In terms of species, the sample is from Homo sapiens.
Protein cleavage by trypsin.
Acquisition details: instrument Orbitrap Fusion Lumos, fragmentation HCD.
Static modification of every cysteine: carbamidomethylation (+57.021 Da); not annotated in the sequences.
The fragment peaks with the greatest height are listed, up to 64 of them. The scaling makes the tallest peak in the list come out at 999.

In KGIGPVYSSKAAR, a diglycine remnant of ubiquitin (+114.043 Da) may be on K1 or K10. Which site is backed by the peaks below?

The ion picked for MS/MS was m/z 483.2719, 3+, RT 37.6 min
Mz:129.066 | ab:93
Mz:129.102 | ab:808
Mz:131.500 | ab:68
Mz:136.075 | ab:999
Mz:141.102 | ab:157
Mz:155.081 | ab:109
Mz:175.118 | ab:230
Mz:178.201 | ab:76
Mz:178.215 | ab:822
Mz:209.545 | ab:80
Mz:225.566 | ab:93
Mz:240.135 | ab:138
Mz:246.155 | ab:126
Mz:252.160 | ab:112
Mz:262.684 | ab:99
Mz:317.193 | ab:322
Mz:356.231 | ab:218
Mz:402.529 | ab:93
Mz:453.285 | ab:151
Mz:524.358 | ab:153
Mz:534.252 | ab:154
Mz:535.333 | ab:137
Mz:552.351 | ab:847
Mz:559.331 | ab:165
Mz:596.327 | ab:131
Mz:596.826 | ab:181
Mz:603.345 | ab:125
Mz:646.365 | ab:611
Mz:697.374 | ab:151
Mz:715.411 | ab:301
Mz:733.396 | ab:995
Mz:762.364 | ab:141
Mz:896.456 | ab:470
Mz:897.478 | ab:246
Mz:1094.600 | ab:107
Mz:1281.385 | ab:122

The observation of b6 at 552.351, y5 at 646.365 and y6 at 733.396 is consistent with K10 and inconsistent with K1. K10 is the site: KGIGPVYSSK[GG]AAR.

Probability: 99%
Explained peaks: 136.075 (Imm-Y), 141.102 (b3-H2O^2+), 155.081 (int(GP)), 175.118 (y1), 246.155 (y2), 317.193 (y3), 356.231 (b4), 453.285 (b5), 524.358 (a6), 534.252 (int(PVYSS)), 535.333 (b6-NH3), 552.351 (b6), 559.331 (y4), 646.365 (y5), 715.411 (b7), 733.396 (y6), 896.456 (y7)